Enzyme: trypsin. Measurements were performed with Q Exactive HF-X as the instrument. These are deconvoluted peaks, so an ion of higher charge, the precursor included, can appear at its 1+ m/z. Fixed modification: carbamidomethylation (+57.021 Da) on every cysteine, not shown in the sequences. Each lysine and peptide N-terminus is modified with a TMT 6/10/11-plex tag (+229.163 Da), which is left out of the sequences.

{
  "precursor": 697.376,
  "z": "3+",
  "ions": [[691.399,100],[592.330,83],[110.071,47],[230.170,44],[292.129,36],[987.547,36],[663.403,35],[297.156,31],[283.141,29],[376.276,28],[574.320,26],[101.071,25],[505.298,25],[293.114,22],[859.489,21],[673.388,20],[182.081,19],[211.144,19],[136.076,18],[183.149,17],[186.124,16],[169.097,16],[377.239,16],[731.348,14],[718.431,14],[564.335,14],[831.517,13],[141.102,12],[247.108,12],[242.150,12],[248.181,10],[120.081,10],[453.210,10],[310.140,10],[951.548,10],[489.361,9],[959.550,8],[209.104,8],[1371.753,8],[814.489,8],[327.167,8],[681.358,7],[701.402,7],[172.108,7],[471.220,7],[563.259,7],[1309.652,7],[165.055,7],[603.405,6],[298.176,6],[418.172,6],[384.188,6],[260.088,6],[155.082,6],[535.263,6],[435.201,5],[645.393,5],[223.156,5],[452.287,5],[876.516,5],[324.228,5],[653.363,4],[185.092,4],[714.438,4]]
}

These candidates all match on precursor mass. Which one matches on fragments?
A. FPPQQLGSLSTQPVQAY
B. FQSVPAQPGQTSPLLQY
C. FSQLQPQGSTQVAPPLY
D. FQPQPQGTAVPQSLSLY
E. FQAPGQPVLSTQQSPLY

B, that is, FQSVPAQPGQTSPLLQY. Matching the b and y ions to the spectrum gives 2 for A, 8 for B, 3 for C, 3 for D and 4 for E.

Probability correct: 99%
Explained peaks:
mz,ion
101.071,Imm-Q
120.081,Imm-F
136.076,Imm-Y
182.081,y1
230.170,tag ion
283.141,internal QPG
292.129,y2-H2O
293.114,y2-NH3
297.156,internal PAQ
298.176,internal SPL
310.140,y2
324.228,internal PLL
377.239,b1
384.188,internal PGQT
452.287,internal PLLQ
471.220,internal PGQTS
505.298,b2
564.335,a3
574.320,b3-H2O
592.330,b3
663.403,a4
673.388,b4-H2O
691.399,b4
859.489,b6
959.550,a7
987.547,b7